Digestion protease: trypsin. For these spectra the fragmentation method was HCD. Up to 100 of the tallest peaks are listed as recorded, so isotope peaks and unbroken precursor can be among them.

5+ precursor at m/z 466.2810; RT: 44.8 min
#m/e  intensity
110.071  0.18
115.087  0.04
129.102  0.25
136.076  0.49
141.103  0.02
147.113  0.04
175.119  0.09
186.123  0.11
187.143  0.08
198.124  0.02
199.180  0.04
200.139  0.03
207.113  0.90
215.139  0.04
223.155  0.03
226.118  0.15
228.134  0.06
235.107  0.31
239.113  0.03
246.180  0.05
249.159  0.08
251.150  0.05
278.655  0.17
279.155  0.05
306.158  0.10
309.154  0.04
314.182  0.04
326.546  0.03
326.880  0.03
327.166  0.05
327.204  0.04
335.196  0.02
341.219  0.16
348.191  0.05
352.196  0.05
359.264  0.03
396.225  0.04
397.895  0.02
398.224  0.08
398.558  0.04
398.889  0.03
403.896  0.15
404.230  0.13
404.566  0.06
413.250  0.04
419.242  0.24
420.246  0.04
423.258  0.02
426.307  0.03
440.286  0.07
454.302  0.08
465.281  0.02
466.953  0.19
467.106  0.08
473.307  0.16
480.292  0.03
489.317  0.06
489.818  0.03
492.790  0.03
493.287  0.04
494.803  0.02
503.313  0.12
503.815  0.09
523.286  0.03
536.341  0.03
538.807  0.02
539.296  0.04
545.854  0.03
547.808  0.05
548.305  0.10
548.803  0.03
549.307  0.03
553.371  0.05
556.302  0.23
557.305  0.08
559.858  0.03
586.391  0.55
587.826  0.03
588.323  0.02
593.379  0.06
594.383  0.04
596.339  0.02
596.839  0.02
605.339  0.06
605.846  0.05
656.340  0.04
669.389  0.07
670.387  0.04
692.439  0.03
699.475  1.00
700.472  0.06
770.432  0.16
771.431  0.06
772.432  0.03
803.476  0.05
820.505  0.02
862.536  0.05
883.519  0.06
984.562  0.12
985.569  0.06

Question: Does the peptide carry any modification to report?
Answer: Nope.

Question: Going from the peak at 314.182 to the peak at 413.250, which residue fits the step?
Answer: Spacing 99.068 -> valine (V), residue mass 99.068.

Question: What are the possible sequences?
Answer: GKQVLKLTHLPQTLTIHLMR
Certainty: secure

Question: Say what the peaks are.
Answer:
  110.071 immonium H
  175.119 y1
  186.123 b2
  198.124 b4-H2O++
  278.655 y4++
  279.155 y4++ M+1
  306.158 y2
  309.154 internal PQT-H2O
  314.182 b3
  327.166 internal PQT
  335.196 y5++
  341.219 internal QVL
  352.196 internal LTH
  396.225 b4-NH3
  403.896 y10+++
  404.230 y10+++ M+1
  404.566 y10+++ M+2
  413.250 b4
  419.242 y3
  420.246 y3 M+1
  465.281 internal LTHL
  480.292 internal KLTH
  492.790 y8++
  493.287 y8++ M+1
  494.803 b9-NH3++
  503.313 b9++
  503.815 b9++ M+1
  547.808 y9-H2O++
  548.305 y9-NH3++
  548.803 y9-NH3++ M+1
  549.307 y9-NH3++ M+2
  556.302 y4
  557.305 y4 M+1
  559.858 b10++
  596.339 y10-H2O++
  596.839 y10-H2O++ M+1
  605.339 y10++
  605.846 y10++ M+1
  669.389 y5
  670.387 y5 M+1
  770.432 y6
  771.431 y6 M+1
  772.432 y6 M+2
  883.519 y7
  984.562 y8
  985.569 y8 M+1

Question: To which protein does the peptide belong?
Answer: Ubl carboxyl-terminal hydrolase 18 (USP18, Q9UMW8), residues 239 to 258.

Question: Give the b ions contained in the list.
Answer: b2, b3, b4, b9 and b10.

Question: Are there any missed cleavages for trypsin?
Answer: Yes; the enzyme missed 2, after K2 and K6.

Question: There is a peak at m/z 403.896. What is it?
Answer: The peak at m/z 403.896 is y10+++: the last 10 residues (PQTLTIHLMR), charge 3+.